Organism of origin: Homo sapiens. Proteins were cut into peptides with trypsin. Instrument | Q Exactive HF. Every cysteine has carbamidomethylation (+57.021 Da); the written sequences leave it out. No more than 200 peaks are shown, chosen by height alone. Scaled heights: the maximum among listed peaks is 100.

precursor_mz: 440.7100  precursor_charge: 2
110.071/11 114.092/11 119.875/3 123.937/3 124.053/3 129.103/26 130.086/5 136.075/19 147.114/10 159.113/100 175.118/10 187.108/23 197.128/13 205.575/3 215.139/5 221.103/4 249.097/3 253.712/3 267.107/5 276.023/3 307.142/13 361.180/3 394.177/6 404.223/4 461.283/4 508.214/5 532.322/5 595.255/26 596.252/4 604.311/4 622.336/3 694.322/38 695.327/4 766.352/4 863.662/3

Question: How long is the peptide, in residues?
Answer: Peptide length = 8 residues.

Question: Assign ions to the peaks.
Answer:
y1-H2O: 129.103
y1-NH3: 130.086
y1: 147.114
a2: 159.113
b2: 187.108
y2: 307.142
y3: 394.177
y4: 508.214
y5: 595.255
y6: 694.322
y6 13C: 695.327

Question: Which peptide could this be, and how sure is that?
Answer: SVVSNSCK
Estimated confidence: 90%

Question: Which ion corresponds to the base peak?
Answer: m/z 159.113: a2, the first 2 residues (SV), charge 1+, minus CO.

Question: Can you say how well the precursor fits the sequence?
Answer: Theoretical m/z = 440.7133, thus error = -7.5 ppm.

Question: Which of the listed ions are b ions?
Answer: b2.